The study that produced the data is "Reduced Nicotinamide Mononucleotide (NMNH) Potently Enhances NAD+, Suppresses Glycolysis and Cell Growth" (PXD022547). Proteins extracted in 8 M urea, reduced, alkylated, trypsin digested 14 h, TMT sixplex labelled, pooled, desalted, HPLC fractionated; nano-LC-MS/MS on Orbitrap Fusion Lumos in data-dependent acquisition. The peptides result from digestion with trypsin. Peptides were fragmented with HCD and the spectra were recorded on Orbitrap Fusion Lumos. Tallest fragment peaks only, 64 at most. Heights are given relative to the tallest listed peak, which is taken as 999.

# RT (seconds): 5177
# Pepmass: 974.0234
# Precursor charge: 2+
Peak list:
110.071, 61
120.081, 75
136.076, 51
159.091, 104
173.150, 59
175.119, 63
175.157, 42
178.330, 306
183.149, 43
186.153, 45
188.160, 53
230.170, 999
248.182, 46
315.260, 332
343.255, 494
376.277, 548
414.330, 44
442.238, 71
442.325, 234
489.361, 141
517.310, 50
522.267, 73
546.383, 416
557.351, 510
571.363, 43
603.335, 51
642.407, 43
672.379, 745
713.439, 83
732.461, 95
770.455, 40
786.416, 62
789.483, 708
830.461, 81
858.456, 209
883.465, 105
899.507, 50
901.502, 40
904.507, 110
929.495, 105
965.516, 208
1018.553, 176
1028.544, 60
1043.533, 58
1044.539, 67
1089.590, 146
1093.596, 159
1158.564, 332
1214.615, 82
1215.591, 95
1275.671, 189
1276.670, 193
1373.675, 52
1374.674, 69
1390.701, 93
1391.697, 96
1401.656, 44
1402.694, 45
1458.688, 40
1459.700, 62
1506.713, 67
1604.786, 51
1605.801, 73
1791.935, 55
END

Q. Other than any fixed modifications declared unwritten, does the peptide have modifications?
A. Yes, the peptide has a TMT 6/10/11-plex tag on the N-terminus and a TMT 6/10/11-plex tag on K13.

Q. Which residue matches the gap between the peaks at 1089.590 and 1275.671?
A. Gap: 186.081 | Match: tryptophan (W) | Residue mass: 186.079

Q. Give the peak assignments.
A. whole tag at 230.17; b4 at 672.38; y5 at 789.48; y1 at 376.28; b3 at 557.35; b1 at 343.26; y3 at 546.38; b8 at 1158.56; a1 at 315.26; b2 at 442.33; b5 at 858.46; prec-NH3++ at 965.52; y9 M+1 at 1276.67; y9 at 1275.67; y7 at 1018.55; y8 at 1089.59; y2 at 489.36; y6 at 904.51; b6 at 929.50; imm W at 159.09; y10 M+1 at 1391.70; b9 at 1215.59; y4 at 732.46; y10 at 1390.70; a5 at 830.46; y12 M+1 at 1605.80; y10-NH3 M+1 at 1374.67; b7 M+1 at 1044.54; b11 M+1 at 1459.70; b7 at 1043.53; y10-NH3 at 1373.68; y12 at 1604.79; b10 at 1401.66; a2 at 414.33; b11 at 1458.69; a6 at 901.50

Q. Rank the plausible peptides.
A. [TMT6plex]-IVDDWANDGWGLK[TMT6plex] - firm, 99%

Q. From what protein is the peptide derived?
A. Calnexin (CANX, P27824), residues 446 to 458.

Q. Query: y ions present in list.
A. y1, y2, y3, y4, y5, y6, y7, y8, y9, y10 and y12.

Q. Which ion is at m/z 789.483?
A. For m/z 789.483, the assignment is y5: the last 5 residues (GWGLK), charge 1+.